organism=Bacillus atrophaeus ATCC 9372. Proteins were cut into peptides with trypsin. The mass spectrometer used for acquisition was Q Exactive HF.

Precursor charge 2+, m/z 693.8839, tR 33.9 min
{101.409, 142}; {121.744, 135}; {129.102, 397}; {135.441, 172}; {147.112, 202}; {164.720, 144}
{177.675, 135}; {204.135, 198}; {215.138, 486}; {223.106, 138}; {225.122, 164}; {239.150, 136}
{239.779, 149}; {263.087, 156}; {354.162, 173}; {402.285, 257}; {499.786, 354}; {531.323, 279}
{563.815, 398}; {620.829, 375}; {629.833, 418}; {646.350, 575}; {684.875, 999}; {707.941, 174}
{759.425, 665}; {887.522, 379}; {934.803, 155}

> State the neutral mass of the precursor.
A neutral mass of 1385.753 Da follows from (m/z − 1.00728) × 2.

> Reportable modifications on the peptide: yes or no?
Nope.

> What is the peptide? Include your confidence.
1. ELEQKLDEVRK: high, 99%

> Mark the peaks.
  147.112 y1
  402.285 y3
  531.323 y4
  646.350 y5
  759.425 y6
  887.522 y7
  620.829 b10 2+
  129.102 y1-H2O
  499.786 y8-NH3 2+
  563.815 y9-H2O 2+
  225.122 b2-H2O
  354.162 b3-H2O
  215.138 a2
  684.875 p-H2O 2+

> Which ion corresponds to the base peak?
Ion: p-H2O 2+. m/z: 684.875. Corresponds to the whole peptide after loss of water.